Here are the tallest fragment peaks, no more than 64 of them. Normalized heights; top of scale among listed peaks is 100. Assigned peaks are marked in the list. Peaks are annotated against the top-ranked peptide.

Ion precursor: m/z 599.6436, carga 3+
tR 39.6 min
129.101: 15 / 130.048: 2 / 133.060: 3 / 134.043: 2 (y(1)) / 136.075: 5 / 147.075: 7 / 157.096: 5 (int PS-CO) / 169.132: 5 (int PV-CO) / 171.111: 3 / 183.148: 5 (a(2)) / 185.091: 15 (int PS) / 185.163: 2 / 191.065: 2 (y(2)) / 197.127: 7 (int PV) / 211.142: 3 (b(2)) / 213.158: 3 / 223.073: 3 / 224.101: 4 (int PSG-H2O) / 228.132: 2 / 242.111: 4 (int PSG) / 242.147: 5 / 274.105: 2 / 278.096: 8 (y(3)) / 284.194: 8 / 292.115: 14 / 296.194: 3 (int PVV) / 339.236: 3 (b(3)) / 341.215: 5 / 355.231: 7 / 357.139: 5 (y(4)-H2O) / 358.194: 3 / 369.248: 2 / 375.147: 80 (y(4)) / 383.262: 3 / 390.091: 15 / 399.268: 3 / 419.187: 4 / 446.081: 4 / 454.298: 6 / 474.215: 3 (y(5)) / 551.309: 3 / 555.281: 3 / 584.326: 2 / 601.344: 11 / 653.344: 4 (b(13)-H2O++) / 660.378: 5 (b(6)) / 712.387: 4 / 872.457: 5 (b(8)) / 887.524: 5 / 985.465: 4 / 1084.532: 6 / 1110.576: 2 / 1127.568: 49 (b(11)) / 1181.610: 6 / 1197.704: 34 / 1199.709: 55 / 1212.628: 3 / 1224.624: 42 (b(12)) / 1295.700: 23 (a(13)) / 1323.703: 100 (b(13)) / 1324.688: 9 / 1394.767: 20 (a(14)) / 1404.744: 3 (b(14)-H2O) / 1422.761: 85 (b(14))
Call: PLKPSHPDPSAPVVPSGD (99%)
Modified residues: none
Chemical formula: C80H125N21O26
Calculated mass: 1795.9105 Da
Precursor error: -0.8 ppm
Cleavages seen: 11 of 17
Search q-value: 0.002
Source protein: Microtubule-associated protein futsch (maph-1.2, A9UJN7)
Organism: Caenorhabditis elegans
Order not fixed by the main ion series: P1-L2, P4-H6, P7-D8, P9-A11

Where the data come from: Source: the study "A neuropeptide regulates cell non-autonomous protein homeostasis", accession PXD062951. The biological source of the sample is Caenorhabditis elegans. Experimental condition: material: whole worms (adult hermaphrodites); time: day 2 of adulthood; medium: liquid culture with E. coli OP50; extract: methanol/water/acetic acid peptide extract, delipidated, size-excluded, C18 desalted. Measurement was carried out with no protease digestion. Source instrument: Q Exactive.